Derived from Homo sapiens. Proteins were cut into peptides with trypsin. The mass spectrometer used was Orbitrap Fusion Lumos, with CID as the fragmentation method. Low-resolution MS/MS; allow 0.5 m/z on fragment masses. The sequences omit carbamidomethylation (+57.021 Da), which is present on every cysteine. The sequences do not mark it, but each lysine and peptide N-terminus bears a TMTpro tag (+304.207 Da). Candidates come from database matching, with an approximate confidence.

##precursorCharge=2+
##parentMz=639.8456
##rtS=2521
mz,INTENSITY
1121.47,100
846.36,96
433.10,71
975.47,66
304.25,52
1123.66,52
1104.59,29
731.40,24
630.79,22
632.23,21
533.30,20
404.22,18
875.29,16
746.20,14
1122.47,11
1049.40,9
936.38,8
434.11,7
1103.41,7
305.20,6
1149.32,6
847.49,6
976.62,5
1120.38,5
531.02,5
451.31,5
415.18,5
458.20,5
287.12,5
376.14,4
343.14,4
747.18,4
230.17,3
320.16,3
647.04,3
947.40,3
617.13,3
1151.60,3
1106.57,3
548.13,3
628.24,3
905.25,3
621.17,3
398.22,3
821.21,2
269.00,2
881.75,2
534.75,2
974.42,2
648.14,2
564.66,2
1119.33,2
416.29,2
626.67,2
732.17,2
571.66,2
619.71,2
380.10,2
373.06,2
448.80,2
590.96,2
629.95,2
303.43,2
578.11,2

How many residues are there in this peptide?
It has 8 residues.

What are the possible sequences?
- VEVVDEER: confident, 99%

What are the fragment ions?
y(2)-NH3+ 287.12
y(2)+ 304.25
a(1)+ 376.14
b(1)+ 404.22
y(3)-H2O+ 415.18
y(3)+ 433.10
y(3)+ iso1 434.11
b(2)+ 533.30
y(4)+ 548.13
parent-H2O++ 630.79
b(3)+ 632.23
b(4)+ 731.40
y(6)+ 746.20
y(6)+ iso1 747.18
b(5)+ 846.36
b(5)+ iso1 847.49
y(7)+ 875.29
b(6)+ 975.47
b(6)+ iso1 976.62
b(7)+ 1104.59

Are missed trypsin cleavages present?
No site was missed.

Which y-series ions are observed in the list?
y2, y3, y4, y6 and y7.